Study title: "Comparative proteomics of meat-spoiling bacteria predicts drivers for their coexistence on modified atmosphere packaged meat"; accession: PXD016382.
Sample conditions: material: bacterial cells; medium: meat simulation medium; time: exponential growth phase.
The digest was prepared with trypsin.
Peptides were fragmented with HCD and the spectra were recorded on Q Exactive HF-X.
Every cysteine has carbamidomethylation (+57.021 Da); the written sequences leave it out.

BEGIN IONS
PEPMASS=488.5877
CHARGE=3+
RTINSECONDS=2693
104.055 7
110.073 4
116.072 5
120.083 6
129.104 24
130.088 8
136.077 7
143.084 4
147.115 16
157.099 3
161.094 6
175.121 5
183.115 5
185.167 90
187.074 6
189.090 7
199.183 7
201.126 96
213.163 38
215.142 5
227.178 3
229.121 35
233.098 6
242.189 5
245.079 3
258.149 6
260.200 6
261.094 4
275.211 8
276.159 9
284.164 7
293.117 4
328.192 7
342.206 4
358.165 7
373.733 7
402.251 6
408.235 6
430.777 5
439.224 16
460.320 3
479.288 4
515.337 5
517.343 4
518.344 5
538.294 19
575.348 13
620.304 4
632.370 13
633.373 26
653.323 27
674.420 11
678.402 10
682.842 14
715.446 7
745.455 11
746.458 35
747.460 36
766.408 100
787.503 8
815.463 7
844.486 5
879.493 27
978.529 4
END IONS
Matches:
#1 VGEEAYHYLLNR (very likely)
Mods: none; Monoisotopic mass: 1462.7205 Da; Precursor mass error: +14.2 ppm; Matched intensity: 11%; Bonds covered: 8 of 11; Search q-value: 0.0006; Protein: DNA primase (dnaG, A0AAW9JQV8); Residues: 139-150; Residues the ladder does not order: E3-A5, L10-N11
Ions assigned:
- 175.121: y1+
- 402.251: y3+
- 515.337: y4+
- 678.402: y5+
- 815.463: y6+
- 408.235: y6++
- 978.529: y7+
- 682.842: y11++
- 157.099: b2+
- 129.104: a2+
- 258.149: a3+
- 110.073: immonium H
- 136.077: immonium Y